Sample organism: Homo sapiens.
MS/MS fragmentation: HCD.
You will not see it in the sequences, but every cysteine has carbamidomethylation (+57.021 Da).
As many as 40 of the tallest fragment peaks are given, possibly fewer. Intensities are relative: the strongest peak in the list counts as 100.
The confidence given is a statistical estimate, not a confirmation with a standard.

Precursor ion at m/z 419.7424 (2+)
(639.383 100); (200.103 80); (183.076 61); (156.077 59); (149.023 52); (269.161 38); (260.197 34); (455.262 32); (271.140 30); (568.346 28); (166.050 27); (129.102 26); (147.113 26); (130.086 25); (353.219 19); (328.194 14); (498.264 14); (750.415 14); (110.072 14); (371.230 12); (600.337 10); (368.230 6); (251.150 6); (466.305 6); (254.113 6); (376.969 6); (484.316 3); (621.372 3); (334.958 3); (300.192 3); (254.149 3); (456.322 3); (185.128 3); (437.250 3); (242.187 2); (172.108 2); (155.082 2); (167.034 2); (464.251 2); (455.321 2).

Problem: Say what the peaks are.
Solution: 110.072: Imm-H, 156.077: y1, 172.108: a2, 183.076: b2-NH3, 185.128: internal-AI, 200.103: b2, 251.150: y2-H2O, 254.113: b3-NH3, 269.161: y2, 271.140: b3, 300.192: internal-ISV, 368.230: y3, 371.230: internal-AISV, 437.250: y4-H2O, 455.262: y4, 568.346: y5, 621.372: y6-H2O, 639.383: y6, 750.415: y7-NH3

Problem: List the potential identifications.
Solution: AQAISVLH
Chance of being right: 99%
Lower-ranked matches: none in contention